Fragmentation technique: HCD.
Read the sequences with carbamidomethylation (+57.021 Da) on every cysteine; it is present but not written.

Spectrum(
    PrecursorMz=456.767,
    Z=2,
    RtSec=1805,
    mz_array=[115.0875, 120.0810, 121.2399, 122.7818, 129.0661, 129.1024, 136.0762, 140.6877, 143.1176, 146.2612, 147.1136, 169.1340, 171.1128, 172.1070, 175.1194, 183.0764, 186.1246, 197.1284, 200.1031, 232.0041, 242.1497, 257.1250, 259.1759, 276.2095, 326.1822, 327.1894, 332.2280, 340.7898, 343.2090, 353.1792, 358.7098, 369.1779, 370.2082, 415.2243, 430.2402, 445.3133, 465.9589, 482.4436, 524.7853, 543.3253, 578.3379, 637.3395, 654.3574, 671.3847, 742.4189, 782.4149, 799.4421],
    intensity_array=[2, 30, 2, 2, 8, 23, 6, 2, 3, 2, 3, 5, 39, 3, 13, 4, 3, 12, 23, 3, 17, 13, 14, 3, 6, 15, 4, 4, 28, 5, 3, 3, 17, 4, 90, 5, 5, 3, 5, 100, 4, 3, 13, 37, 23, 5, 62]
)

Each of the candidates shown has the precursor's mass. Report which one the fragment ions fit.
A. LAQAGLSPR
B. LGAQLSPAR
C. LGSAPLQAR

Option B: LGAQLSPAR.

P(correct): 99%
Interpreted peaks: 129.0661 (int. GA); 143.1176 (a2); 171.1128 (b2); 172.1070 (int. AQ-CO); 175.1194 (y1); 200.1031 (int. AQ); 242.1497 (b3); 257.1250 (int. GAQ); 326.1822 (y3-NH3); 327.1894 (y6-H2O++); 343.2090 (y3); 353.1792 (b4-NH3); 370.2082 (b4); 430.2402 (y4); 543.3253 (y5); 654.3574 (y6-NH3); 671.3847 (y6); 742.4189 (y7); 782.4149 (y8-NH3); 799.4421 (y8)